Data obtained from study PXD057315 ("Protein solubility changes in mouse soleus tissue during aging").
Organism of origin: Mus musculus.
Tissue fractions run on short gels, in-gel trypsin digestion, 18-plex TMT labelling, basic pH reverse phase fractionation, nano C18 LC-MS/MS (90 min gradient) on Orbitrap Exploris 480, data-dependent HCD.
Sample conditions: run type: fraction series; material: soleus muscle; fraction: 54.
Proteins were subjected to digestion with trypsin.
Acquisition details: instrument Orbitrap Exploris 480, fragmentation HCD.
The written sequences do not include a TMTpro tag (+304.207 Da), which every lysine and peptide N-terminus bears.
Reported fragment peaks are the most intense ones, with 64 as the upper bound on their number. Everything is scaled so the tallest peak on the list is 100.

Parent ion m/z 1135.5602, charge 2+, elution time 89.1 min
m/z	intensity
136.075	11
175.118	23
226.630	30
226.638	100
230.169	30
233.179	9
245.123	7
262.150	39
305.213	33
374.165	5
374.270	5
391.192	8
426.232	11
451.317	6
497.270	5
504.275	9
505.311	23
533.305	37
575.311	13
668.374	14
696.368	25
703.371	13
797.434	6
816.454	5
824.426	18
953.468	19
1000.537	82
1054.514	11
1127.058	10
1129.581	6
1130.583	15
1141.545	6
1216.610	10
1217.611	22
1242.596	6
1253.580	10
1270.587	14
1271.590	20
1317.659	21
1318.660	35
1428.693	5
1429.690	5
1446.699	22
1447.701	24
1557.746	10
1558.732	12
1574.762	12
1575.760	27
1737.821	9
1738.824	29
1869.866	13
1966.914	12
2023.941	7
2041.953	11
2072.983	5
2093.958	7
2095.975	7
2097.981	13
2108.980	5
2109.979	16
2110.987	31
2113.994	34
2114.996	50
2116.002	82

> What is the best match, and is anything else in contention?
PMYQETSEPSLQALESR (firm)

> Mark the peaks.
136.075 → Imm-Y
175.118 → y1
245.123 → y2-NH3
262.150 → y2
305.213 → intact tag
374.165 → y3-NH3
374.270 → a1
391.192 → y3
426.232 → int. PSLQ
497.270 → int. PSLQA
504.275 → y4
505.311 → a2
533.305 → b2
575.311 → y5
668.374 → a3
696.368 → b3
703.371 → y6
816.454 → y7
824.426 → b4
953.468 → b5
1000.537 → y9
1054.514 → b6
1127.058 → precursor-NH3^2
1129.581 → y10
1141.545 → b7
1216.610 → y11
1242.596 → a8
1270.587 → b8
1271.590 → b8 iso1
1317.659 → y12
1428.693 → y13-H2O
1429.690 → y13-H2O iso1
1446.699 → y13
1447.701 → y13 iso1
1574.762 → y14
1737.821 → y15

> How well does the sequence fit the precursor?
m/z (calc) = 1135.5683; error = -7.2 ppm.

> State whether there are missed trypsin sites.
Missed cleavages: none.

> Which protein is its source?
Aminoacyl tRNA synthase complex-interacting multifunctional protein 2 (Aimp2, Q8R3V2), residues 2 to 18.

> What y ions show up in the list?
y1, y2, y3, y4, y5, y6, y7, y9, y10, y11, y12, y13, y14 and y15.